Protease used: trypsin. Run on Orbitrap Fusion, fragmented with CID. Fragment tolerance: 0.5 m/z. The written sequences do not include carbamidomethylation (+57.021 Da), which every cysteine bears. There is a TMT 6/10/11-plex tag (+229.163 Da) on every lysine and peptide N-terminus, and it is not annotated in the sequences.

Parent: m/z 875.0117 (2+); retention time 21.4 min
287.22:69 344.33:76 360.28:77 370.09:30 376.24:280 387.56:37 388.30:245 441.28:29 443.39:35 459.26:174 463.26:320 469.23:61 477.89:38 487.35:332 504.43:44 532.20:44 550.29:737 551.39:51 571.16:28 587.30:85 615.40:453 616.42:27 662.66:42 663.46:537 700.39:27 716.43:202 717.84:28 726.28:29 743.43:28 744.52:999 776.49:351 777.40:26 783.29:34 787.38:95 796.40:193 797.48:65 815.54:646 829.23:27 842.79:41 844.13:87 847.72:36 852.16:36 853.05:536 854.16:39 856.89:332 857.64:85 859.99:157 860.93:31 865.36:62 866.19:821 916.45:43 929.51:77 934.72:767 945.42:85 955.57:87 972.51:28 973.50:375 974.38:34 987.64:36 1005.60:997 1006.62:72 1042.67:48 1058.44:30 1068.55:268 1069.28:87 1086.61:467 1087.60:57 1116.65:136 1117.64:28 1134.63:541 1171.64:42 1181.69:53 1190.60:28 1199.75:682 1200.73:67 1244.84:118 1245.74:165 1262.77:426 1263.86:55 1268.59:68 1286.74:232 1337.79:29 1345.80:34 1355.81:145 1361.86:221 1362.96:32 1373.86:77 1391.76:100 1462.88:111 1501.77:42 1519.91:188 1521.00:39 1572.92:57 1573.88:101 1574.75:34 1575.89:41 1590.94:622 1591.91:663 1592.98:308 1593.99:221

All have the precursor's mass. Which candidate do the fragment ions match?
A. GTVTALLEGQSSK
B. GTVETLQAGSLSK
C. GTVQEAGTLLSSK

C = GTVQEAGTLLSSK. Matching the b and y ions to the spectrum gives 12 for A, 14 for B and 22 for C.

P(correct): 0.99
Peak annotations: {"y1": 376.24, "y2": 463.26, "y3": 550.29, "y4": 663.46, "y5": 776.49, "y7": 934.72, "y8": 1005.60, "y9": 1134.63, "y10": 1262.77, "y11": 1361.86, "y12": 1462.88, "b1": 287.22, "b2": 388.30, "b3": 487.35, "b4": 615.40, "b5": 744.52, "b6": 815.54, "b8": 973.50, "b9": 1086.61, "b10": 1199.75, "b11": 1286.74, "b12": 1373.86, "y8-18": 987.64, "y9-18": 1116.65, "y10-17": 1245.74, "b3-18": 469.23, "b8-18": 955.57, "b9-18": 1068.55, "b10-18": 1181.69, "b12-18": 1355.81, "a2": 360.28, "a3": 459.26, "a4": 587.30, "a5": 716.43, "a12": 1345.80, "precursor-18^2+": 866.19, "y3 isotope": 551.39, "b4 isotope": 616.42, "y5 isotope": 777.40, "b8 isotope": 974.38, "y8 isotope": 1006.62, "b9 isotope": 1087.60, "b10 isotope": 1200.73, "y10 isotope": 1263.86, "y11 isotope": 1362.96}